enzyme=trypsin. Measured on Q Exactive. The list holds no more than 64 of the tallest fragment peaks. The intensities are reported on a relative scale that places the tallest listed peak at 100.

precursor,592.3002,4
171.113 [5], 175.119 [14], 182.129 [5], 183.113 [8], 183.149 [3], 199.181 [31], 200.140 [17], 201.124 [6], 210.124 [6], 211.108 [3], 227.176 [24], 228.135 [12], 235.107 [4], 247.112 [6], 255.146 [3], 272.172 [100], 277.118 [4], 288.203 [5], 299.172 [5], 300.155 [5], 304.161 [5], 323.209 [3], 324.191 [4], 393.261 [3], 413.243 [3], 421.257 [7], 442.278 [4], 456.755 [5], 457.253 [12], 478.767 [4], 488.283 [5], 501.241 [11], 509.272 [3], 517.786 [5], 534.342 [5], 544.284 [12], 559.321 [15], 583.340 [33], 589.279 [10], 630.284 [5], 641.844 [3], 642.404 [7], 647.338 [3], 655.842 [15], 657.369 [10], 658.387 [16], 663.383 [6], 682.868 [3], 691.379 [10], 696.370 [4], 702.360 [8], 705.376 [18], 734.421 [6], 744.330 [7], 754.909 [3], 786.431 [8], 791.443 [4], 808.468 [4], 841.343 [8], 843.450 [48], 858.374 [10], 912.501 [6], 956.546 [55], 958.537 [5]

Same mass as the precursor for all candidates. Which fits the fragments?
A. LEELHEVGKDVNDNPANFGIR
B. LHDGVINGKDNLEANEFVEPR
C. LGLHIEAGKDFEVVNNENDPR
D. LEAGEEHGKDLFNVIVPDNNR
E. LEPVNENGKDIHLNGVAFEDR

Choice C, LGLHIEAGKDFEVVNNENDPR.

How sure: 99%
Interpreted peaks: {"y1": 175.12, "y2": 272.17, "y4": 501.24, "y5": 630.28, "y6": 744.33, "y7": 858.37, "b2": 171.11, "b4": 421.26, "b5": 534.34, "b6": 663.38, "b7": 734.42, "b8": 791.44, "b10++": 517.79, "b12++": 655.84, "b13++": 705.38, "b14++": 754.91, "y2-NH3": 255.15, "y7-NH3": 841.34, "b10-NH3++": 509.27, "b13-H2O++": 696.37, "a4": 393.26}